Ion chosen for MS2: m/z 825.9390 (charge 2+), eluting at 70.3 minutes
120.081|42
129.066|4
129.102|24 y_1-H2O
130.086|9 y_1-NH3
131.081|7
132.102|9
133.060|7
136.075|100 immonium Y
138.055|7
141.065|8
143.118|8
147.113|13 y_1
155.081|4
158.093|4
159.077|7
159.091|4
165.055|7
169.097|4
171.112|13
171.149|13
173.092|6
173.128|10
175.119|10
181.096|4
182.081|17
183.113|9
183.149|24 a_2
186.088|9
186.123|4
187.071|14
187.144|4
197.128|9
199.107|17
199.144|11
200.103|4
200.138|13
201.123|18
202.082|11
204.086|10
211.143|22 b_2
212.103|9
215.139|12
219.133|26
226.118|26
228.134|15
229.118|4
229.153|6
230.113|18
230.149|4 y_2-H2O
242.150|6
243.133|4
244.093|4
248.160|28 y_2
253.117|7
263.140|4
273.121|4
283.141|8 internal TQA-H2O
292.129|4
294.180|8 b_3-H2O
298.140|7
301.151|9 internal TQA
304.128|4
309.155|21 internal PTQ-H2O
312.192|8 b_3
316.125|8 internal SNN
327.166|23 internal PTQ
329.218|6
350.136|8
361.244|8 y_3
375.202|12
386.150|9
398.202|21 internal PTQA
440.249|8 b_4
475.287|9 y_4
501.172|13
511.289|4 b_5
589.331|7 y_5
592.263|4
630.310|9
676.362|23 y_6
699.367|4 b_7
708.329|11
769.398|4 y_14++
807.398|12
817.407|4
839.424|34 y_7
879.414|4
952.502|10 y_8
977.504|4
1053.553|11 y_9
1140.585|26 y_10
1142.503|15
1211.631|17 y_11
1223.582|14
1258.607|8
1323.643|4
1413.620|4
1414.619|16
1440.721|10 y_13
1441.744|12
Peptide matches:
* LPTQASTLYSNNITK	high
Modified residues: none; Calculated mass: 1649.8625 Da; Explained intensity: 43%; Observed mass: 1649.863 Da; Residues the ladder does not order: none

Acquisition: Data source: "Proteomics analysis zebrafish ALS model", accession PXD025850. The sample originates from Danio rerio. Larvae lysed, TCA/acetone precipitation, urea, DTT reduction, iodoacetamide alkylation, trypsin digestion, C18 ZipTip cleanup; Easy-nLC II nanoLC on C18 column coupled to Q Exactive, data-dependent top17, 140 min gradient. Sample conditions: material: whole larvae; time: 6 days post fertilization. Proteolysis was carried out with trypsin. Tandem mass spectra were obtained on Q Exactive.